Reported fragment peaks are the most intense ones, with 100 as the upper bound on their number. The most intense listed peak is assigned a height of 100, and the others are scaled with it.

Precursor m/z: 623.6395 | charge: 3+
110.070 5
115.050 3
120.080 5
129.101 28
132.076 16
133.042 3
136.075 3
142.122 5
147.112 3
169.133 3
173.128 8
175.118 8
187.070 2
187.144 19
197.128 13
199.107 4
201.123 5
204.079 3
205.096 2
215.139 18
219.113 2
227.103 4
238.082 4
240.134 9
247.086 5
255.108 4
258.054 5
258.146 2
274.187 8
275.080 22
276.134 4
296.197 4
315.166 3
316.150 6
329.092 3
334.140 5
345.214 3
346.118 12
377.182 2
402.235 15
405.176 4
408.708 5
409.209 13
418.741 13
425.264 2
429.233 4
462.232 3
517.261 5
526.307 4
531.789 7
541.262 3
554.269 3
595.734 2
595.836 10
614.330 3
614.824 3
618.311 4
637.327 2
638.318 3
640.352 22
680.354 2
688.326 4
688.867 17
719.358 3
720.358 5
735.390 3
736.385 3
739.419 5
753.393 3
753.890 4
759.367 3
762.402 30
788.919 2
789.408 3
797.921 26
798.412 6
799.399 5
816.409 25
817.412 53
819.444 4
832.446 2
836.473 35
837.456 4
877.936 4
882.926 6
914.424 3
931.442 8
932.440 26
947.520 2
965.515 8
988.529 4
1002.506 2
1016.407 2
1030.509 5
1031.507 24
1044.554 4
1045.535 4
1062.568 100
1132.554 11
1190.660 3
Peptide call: NC[+57.0215]AFGEKPEPVNTHLR
Est. probability: 99%
Mods: carbamidomethylation on C2 | Molecular formula: C80H125N25O25S | Theoretical neutral mass: 1867.8999 Da | Precursor mass error: -1.7 ppm | Intensity explained: 52% | Bonds covered: 13 of 15 | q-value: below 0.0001 | Source protein: Ribosomal protein RPS15 (TGRH88_024580, A0A7J6K8A0) | Protein's organism: Toxoplasma gondii | Observed mass: 1867.897 Da | Order taken from the database: G5-E6, H14-L15
Fragment matches: y9 (1062.57) | y7 (836.47) | y13 2+ (762.40) | y14 2+ (797.92) | b2 (275.08) | y5 (640.35) | y12 2+ (688.87) | internal PV (197.13) | y7 2+ (418.74) | b3 (346.12) | y10 2+ (595.84) | internal EK-H2O (240.13) | y8 (965.52) | y1 (175.12) | y9 2+ (531.79) | b2-NH3 (258.05) | a2 (247.09) | imm. F (120.08) | internal FGE (334.14) | y6 (739.42) | imm. H (110.07) | y4 (526.31) | y9-NH3 (1045.54) | internal PE-CO (199.11) | internal AFGE (405.18) | internal PE (227.10) | internal AFG (276.13) | y9-H2O (1044.55) | y13-NH3 2+ (753.89) | y15 2+ (877.94) | y7-NH3 (819.44) | internal PEPVNT (638.32) | y10 (1190.66) | internal GEK (315.17) | b3-NH3 (329.09) | imm. C(cam) (133.04) | internal FGEK (462.23) | y13-H2O 2+ (753.39) | y14-NH3 2+ (789.41) | internal PV-CO (169.13) | internal AF (219.11) | y12-NH3 2+ (680.35) | internal FG (205.10) | internal GE (187.07) | y3 (425.26) | b9-NH3 (1016.41) | internal EK (258.15) | y14-H2O 2+ (788.92)

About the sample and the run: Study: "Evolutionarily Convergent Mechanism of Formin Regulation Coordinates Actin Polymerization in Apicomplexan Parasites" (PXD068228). Source organism: Toxoplasma gondii ME49. The sample: strain: ME49; extract: in-gel tryptic digest. Proteins were digested with trypsin. Instrument: Orbitrap Eclipse.